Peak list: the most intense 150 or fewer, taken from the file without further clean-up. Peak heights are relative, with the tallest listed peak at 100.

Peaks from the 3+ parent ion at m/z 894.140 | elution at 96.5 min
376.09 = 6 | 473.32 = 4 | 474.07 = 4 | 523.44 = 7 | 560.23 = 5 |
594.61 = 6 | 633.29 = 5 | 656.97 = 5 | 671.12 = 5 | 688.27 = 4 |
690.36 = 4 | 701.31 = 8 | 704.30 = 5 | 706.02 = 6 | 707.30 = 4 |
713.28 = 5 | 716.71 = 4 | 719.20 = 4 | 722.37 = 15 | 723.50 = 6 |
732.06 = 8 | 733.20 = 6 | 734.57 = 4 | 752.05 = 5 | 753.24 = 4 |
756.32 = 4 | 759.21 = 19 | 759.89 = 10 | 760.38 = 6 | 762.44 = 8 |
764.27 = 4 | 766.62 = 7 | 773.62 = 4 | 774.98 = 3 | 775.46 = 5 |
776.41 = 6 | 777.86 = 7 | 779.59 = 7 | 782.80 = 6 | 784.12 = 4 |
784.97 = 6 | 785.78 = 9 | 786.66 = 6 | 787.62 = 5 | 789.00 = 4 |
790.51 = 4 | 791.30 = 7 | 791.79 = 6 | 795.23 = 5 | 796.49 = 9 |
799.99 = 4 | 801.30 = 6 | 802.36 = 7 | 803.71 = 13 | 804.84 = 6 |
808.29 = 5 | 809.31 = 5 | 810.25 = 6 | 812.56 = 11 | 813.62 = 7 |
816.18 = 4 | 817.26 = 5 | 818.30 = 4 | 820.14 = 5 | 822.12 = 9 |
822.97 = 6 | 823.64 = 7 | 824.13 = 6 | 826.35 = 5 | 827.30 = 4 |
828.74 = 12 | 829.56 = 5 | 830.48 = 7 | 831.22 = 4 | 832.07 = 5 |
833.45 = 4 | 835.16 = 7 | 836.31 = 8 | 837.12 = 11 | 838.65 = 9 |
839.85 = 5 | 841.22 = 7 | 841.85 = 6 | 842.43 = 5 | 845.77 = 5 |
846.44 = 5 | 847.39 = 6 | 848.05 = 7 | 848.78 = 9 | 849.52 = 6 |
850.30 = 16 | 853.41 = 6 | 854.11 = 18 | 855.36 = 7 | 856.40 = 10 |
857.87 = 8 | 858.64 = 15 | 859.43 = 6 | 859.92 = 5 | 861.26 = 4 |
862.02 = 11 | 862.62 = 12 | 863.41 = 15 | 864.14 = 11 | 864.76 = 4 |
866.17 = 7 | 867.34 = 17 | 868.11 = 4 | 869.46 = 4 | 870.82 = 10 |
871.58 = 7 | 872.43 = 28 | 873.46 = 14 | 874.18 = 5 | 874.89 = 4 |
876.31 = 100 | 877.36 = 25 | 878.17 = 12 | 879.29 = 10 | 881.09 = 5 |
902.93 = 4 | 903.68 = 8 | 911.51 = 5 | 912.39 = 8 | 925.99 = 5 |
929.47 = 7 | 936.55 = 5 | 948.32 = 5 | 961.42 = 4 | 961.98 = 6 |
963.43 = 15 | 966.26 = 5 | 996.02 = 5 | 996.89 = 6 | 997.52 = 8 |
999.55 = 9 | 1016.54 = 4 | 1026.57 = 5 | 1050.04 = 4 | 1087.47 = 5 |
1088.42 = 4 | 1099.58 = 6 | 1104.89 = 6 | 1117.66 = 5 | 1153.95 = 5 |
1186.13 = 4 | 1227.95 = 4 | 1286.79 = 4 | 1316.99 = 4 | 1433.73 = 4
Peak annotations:
722.37,y4+
936.55,y6+ +DV
1099.58,y7+ +Y
876.31,y13++
997.52,y16++ +ALG
560.23,b5+
688.27,b6+ +Q
759.21,b7+ +A
872.43,b8+ +L
929.47,b9+ +G
864.14,b16-H2O++
723.50,y4+ isotope
873.46,b8+ isotope
Peptide call: [Acetyl]-MEVASQALGPLVTELYDVQAFK[TMT6plex]
Confidence in the match: confident, 99%
Modified residues: acetylation on the N-terminus and a TMT 6/10/11-plex tag on K22
Molecular formula: C119[13C]4H195N26[15N]O37S
Calculated mass: 2679.4032 Da
Matched intensity: 20%
Backbone bonds with an ion: 8 of 21
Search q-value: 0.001
Order not shown by the fragments: M1-S5, P10-L15, D17-V18, Q19-K22

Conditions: The sample derives from Mus musculus. Recorded for this sample: strain: embryonic stem cells; material: cells; extract: CAPTURE2.0 biotin pull-down (biotinylated dCas9 with MIR-targeting sgRNAs). The sample was digested using trypsin. Fragmentation: CID; instrument: Orbitrap Eclipse. Low-resolution MS/MS; allow 0.5 m/z on fragment masses.